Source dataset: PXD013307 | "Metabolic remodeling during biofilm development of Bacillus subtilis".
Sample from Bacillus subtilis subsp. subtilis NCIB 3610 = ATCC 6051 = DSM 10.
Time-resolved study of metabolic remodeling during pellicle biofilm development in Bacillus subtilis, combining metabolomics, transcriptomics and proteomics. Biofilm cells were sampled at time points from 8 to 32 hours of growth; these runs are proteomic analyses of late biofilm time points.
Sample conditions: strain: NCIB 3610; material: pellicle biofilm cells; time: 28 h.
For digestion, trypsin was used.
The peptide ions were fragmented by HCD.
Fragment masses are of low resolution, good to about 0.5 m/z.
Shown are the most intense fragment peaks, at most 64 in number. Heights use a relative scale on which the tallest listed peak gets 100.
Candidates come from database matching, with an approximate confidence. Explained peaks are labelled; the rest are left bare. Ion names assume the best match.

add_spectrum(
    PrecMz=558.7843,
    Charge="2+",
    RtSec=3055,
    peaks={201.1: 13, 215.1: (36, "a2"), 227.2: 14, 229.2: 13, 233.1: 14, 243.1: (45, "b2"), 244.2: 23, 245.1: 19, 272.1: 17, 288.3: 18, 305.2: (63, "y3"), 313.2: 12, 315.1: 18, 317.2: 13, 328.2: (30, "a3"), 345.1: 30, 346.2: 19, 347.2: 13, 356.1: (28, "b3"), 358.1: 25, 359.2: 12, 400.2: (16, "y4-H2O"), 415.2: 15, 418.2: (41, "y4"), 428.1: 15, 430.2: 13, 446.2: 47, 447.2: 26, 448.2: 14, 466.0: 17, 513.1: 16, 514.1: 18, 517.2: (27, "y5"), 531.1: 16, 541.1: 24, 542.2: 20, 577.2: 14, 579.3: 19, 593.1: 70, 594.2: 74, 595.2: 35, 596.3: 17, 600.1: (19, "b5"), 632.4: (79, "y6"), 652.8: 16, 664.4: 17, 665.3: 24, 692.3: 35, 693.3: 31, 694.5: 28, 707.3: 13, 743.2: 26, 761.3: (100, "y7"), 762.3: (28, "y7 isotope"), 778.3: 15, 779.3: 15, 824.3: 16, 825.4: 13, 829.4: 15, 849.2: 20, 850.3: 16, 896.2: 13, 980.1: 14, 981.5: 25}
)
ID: [-17.0265]-QMIEDVLGTK - 0.99
Elemental formula: C48H81N11O17S; Precursor error: +0.7 ppm; Bond coverage: 6 of 9; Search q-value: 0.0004; Source protein: tRNA threonylcarbamoyladenosine biosynthesis protein TsaB (tsaB, O05516); Protein positions: 170-179